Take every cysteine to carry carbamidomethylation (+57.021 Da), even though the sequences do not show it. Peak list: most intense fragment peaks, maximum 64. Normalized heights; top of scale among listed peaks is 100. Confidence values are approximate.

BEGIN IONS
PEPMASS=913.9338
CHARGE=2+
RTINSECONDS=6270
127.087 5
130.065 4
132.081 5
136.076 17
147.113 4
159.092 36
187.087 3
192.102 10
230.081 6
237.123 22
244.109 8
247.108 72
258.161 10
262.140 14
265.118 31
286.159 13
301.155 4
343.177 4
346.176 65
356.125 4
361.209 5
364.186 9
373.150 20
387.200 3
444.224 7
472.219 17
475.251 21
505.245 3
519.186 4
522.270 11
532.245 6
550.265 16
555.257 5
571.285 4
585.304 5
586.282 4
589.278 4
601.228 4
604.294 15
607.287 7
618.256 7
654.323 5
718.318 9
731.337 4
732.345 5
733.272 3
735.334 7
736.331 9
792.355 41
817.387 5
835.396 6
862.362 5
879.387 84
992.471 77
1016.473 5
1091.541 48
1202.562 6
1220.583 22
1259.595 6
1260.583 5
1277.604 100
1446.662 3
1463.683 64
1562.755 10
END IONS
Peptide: YTVWGEVISGMENVDK, 0.99
Mods: none; Chemical formula: C81H123N19O27S; Calculated monoisotopic mass: 1825.8557 Da; Backbone bonds with an ion: 14 of 15; Observed mass: 1825.853 Da; Order not fixed by the main ion series: Y1-T2
Assignments: 136.076 is immonium Y | 147.113 is y1+ | 159.092 is immonium W | 237.123 is a2+ | 244.109 is int. WG | 247.108 is b2-H2O+ | 262.140 is y2+ | 265.118 is b2+ | 343.177 is int. VWG | 346.176 is b3-H2O+ | 361.209 is y3+ | 364.186 is b3+ | 373.150 is int. WGE | 387.200 is int. TVW | 444.224 is int. TVWG | 472.219 is int. VWGE | 475.251 is y4+ | 522.270 is a4+ | 550.265 is b4+ | 586.282 is y5-H2O+ | 589.278 is b5-H2O+ | 604.294 is y5+ | 607.287 is b5+ | 718.318 is b6-H2O+ | 732.345 is y13++ | 735.334 is y6+ | 736.331 is b6+ | 792.355 is y7+ | 817.387 is b7-H2O+ | 835.396 is b7+ | 862.362 is y8-NH3+ | 879.387 is y8+ | 992.471 is y9+ | 1091.541 is y10+ | 1202.562 is y11-H2O+ | 1220.583 is y11+ | 1259.595 is y12-H2O+ | 1260.583 is y12-NH3+ | 1277.604 is y12+ | 1446.662 is y13-NH3+ | 1463.683 is y13+ | 1562.755 is y14+

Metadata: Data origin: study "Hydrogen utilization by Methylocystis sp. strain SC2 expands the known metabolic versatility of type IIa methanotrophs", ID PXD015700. The sample material stems from Methylocystis hydrogenophila. Conditions of this sample: strain: SC2; material: cells. The peptides come from proteins digested with trypsin. The peptides were measured on Q Exactive.